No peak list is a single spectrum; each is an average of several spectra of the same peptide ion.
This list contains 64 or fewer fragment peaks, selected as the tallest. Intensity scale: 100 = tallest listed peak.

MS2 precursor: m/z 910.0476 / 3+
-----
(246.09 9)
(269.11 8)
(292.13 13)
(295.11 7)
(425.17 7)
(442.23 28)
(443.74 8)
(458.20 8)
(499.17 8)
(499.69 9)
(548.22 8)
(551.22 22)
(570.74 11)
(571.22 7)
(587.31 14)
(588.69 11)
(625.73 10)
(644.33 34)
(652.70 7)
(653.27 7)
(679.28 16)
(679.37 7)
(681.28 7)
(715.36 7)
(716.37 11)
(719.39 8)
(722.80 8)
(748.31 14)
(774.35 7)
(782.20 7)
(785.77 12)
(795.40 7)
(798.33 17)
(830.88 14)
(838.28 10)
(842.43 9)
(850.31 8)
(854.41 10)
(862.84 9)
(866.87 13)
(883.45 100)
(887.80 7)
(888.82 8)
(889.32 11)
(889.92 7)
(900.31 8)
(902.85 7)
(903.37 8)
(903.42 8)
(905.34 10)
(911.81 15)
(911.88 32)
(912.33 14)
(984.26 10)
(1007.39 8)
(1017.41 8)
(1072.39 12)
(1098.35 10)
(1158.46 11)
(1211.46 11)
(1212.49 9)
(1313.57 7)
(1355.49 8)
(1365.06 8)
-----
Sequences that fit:
1) MYQGAGADM[Oxidation]GAAAGM[Oxidation]DEDAPAAGGSAAGPK - 0.90
Modifications: oxidation on M9 and oxidation on M15
Cleavages seen: 9 of 29
Residues the ladder does not order: M1-Y2, Q3-A5, G6-A7, D8-A13, G14-M15, D16-A19, P20-A21, G24-K30
Fragment matches: 587.31 y7, 644.33 y8, 715.36 y9, 883.45 y11, 442.23 y11^2+, 1313.57 y15, 295.11 b2, 551.22 b5, 679.28 b7, 1211.46 b13

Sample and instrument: The biological source of the sample is Zea mays. MS2 fragmentation method: CID.